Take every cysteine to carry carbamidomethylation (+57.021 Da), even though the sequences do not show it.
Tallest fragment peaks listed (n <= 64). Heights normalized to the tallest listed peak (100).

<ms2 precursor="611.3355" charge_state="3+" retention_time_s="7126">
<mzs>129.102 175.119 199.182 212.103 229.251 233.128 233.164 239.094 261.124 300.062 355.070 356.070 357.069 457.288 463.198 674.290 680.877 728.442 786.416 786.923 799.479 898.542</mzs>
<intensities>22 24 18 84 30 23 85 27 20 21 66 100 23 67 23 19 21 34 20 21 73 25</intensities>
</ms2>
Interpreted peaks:
mz,ion
175.119,y1 +R
457.288,y4 +PGK
728.442,y7 +GLT
799.479,y8 +A
898.542,y9 +V
680.877,y13++
786.416,y15++ +PN
233.164,a2
212.103,int(PN)
233.128,int(PY-CO)
261.124,int(PY)
463.198,int(PYMA)
786.923,y15++ 13C
Shortlist:
- IFPNPYMAVAGLTPGKR (probable, 90%)
Elemental formula: C85H134N22O21S
Calculated monoisotopic mass: 1830.9815 Da
Error: +1.8 ppm
Matched intensity: 61%
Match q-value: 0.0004
Protein: Galectin (lec-5, G5EFI4)
Species: Caenorhabditis elegans
Precursor neutral mass: 1830.985 Da
Stretches of unproven order: I1-F2, P3-N4, P5-A8, G11-T13, P14-K16

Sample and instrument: This sample is of Caenorhabditis elegans origin. Sample details: material: whole animals, neuronal proteins labelled by TurboID; genotype: pkc-1(nj3) loss of function; pan-neuronal TurboID; time: young adult; extract: streptavidin-enriched proteins, total peptides. Digest: trypsin. Tandem mass spectra were obtained on Q Exactive HF by means of HCD fragmentation.